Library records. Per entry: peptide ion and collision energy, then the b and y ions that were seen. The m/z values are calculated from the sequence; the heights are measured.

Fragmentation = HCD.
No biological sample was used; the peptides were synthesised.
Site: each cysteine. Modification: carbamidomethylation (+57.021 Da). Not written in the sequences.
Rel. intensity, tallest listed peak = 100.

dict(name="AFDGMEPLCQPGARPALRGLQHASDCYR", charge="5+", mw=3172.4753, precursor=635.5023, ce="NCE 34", m_z=np.array([175.119, 219.113, 334.140, 338.182, 391.161, 454.688, 498.213, 613.240, 624.320, 643.327, 675.678, 700.272, 713.359, 718.364, 771.309, 771.708, 809.402, 822.407, 841.753, 884.768, 1069.535, 1206.532]), h=np.array([15, 21, 7, 2, 6, 2, 23, 2, 2, 6, 47, 11, 4, 25, 6, 84, 45, 8, 100, 14, 3, 3]), label=["y1", "b2", "b3", "y2", "b4", "y7^2", "y3", "y4", "y16^3", "y17^3", "y18^3", "y5", "b20^3", "y19^3", "y6", "y20^3", "y21^3", "y14^2", "y22^3", "y23^3", "b20^2", "y10"])

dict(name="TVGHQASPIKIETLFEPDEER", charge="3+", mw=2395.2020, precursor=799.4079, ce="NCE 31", m_z=np.array([175.119, 201.123, 258.145, 304.162, 323.146, 395.204, 433.204, 446.238, 523.262, 566.827, 594.299, 631.349, 645.284, 681.331, 681.872, 738.414, 753.378, 774.326, 891.468, 901.962, 921.395, 937.481, 1001.510, 1034.479, 1098.550, 1135.527, 1264.569, 1377.653]), h=np.array([32, 13, 10, 15, 14, 20, 19, 5, 25, 27, 20, 15, 83, 40, 10, 14, 18, 38, 58, 9, 100, 9, 11, 40, 13, 44, 43, 28]), label=["y1", "b2", "b3", "y2", "y5^2", "b4", "y3", "b9^2", "b5", "b11^2", "b6", "b12^2", "y5", "b7", "b13^2", "b14^2", "y12^2", "y6", "b9", "y15^2", "y7", "y16^2", "y17^2", "y8", "y19^2", "y9", "y10", "y11"])

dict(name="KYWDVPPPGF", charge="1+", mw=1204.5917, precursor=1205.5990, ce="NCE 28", m_z=np.array([320.160, 417.213, 478.245, 514.266, 593.272, 613.334, 692.340, 789.393, 886.446]), h=np.array([7, 17, 2, 100, 3, 4, 17, 5, 2]), label=["y3", "y4", "b3", "y5", "b4", "y6", "b5", "b6", "b7"])

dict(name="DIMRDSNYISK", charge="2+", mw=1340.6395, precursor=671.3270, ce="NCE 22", m_z=np.array([147.113, 229.118, 234.145, 347.229, 498.216, 510.292, 516.260, 554.758, 557.271, 598.274, 613.814, 631.287, 711.367, 832.362, 995.425, 1108.509, 1195.541]), h=np.array([22, 2, 100, 15, 11, 3, 2, 8, 9, 14, 94, 29, 23, 19, 48, 80, 27]), label=["y1", "b2", "y2", "y3", "b8^2", "y4", "b4", "b9^2", "y9^2", "b10^2", "y10^2", "b5", "y6", "b7", "b8", "b9", "b10"])

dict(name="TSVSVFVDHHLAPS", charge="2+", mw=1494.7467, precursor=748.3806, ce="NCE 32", m_z=np.array([189.087, 203.103, 274.140, 288.155, 375.187, 474.256, 511.756, 524.283, 555.272, 561.291, 604.807, 611.814, 621.324, 647.333, 654.341, 661.342, 697.857, 776.369, 835.420, 875.437, 972.479, 1022.505, 1109.537, 1121.574, 1208.606, 1222.621, 1293.659, 1307.674]), h=np.array([25, 100, 16, 7, 12, 2, 1, 8, 5, 2, 2, 4, 1, 6, 2, 9, 1, 4, 1, 5, 5, 15, 11, 5, 10, 10, 13, 1]), label=["b2", "y2", "y3", "b3", "b4", "b5", "y9^2", "y5", "b10^2", "y10^2", "y11^2", "b11^2", "b6", "b12^2", "y12^2", "y6", "y13^2", "y7", "b8", "y8", "b9", "y9", "b10", "y10", "y11", "b11", "b12", "y12"])

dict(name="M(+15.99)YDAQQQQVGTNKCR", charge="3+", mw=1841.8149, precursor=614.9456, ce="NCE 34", m_z=np.array([175.119, 311.106, 335.150, 339.671, 368.182, 417.716, 426.133, 463.245, 481.745, 497.170, 545.775, 577.287, 609.804, 625.229, 673.833, 678.335, 709.352, 735.357, 753.287, 766.865, 834.425, 848.397, 881.346, 962.484, 1090.542, 1218.601]), h=np.array([8, 17, 10, 2, 11, 8, 18, 8, 5, 12, 7, 11, 11, 8, 9, 12, 24, 100, 4, 41, 51, 11, 3, 28, 14, 5]), label=["y1", "b2", "y2", "y5^2", "y6^2", "y7^2", "b3", "y3", "y8^2", "b4", "y9^2", "y4", "y10^2", "b5", "y11^2", "y5", "y12^2", "y6", "b6", "y13^2", "y7", "y14^2", "b7", "y8", "y9", "y10"])

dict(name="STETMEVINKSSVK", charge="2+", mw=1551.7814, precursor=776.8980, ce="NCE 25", m_z=np.array([147.113, 246.181, 318.130, 419.177, 420.245, 548.340, 618.337, 662.383, 679.260, 682.858, 733.382, 775.467, 874.536, 891.413, 1003.578, 1134.619, 1235.666, 1364.709, 1406.683]), h=np.array([57, 22, 17, 55, 22, 25, 78, 55, 25, 84, 20, 98, 78, 18, 100, 53, 59, 23, 28]), label=["y1", "y2", "b3", "b4", "y4", "y5", "y11^2", "y6", "b6", "y12^2", "y13^2", "y7", "y8", "b8", "y9", "y10", "y11", "y12", "b13"])

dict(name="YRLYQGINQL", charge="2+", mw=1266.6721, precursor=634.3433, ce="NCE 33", m_z=np.array([132.102, 260.160, 320.172, 362.692, 374.203, 391.203, 433.256, 447.745, 504.767, 568.796, 596.319, 672.367, 724.378, 781.399, 894.483, 1008.526, 1136.585]), h=np.array([7, 10, 12, 1, 8, 6, 7, 3, 2, 12, 24, 1, 48, 100, 72, 51, 8]), label=["y1", "y2", "b2", "b5^2", "y3", "b6^2", "b3", "b7^2", "b8^2", "b9^2", "b4", "y6", "b5", "b6", "b7", "b8", "b9"])

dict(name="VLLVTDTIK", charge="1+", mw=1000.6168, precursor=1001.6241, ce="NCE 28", m_z=np.array([213.160, 260.197, 326.244, 361.245, 425.312, 476.271, 526.360, 577.319, 641.387, 676.388, 742.435, 789.472, 855.519]), h=np.array([42, 6, 71, 49, 33, 37, 16, 100, 23, 48, 71, 38, 24]), label=["b2", "y2", "b3", "y3", "b4", "y4", "b5", "y5", "b6", "y6", "b7", "y7", "b8"])

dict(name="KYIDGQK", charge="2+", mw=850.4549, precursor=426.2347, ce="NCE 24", m_z=np.array([147.113, 224.114, 292.166, 332.193, 447.220, 520.277, 560.304, 705.357, 723.367]), h=np.array([32, 7, 5, 25, 13, 16, 45, 9, 100]), label=["y1", "y4^2", "b2", "y3", "y4", "b4", "y5", "b6", "y6"])